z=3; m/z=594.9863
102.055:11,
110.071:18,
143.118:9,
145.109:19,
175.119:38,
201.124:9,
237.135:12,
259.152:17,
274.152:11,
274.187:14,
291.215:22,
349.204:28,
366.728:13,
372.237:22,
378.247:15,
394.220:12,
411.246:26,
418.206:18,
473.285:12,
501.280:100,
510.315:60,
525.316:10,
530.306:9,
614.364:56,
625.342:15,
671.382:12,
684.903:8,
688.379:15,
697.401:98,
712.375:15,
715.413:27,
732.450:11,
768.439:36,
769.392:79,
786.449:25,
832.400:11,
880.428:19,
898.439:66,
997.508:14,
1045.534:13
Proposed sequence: (+144.10)-NLELTAVEGSDVHVR (confidence 0.99)
Molecular formula: C73[13C]3H127N22[15N]O26; Mass error: -1.3 ppm; Bond coverage: 14 of 14; From protein: Enoyl-[acyl-carrier-protein] reductase, mitochondrial (Mecr, Q9DCS3); Position in protein: 62-76; Species: Mus musculus
Marked peaks:
175.12	y1
274.19	y2
411.25	y3
510.32	y4
625.34	y5
712.38	y6
769.39	y7
898.44	y8
997.51	y9
259.15	b1
372.24	b2
501.28	b3
614.36	b4
715.41	b5
786.45	b6
394.22	y3-17
880.43	y8-18
697.40	b5-18
768.44	b6-18
473.29	a3
237.14	VH internal
102.06	imm. E
110.07	imm. H
145.11	cleaved tag

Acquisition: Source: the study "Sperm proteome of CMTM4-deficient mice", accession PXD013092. This one is from Mus musculus. The sample: material: sperm; itraq mix: Cmtm4 knockout and wild type. Proteolytic enzyme: trypsin. Data were collected on Q Exactive.